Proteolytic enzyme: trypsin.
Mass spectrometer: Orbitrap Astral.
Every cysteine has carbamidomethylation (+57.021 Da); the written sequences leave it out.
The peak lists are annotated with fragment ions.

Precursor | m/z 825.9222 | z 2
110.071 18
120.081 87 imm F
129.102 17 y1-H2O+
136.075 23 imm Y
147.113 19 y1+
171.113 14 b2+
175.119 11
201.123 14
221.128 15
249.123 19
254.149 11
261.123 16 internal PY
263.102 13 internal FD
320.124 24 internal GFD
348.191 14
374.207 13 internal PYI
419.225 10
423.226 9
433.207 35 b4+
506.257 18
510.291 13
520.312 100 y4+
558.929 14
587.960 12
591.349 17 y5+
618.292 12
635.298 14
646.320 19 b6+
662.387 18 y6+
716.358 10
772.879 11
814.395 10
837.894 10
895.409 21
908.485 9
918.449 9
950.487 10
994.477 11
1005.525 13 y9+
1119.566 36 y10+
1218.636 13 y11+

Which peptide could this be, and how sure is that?
LGFDVNDDIAAPYIK (confidence 0.99)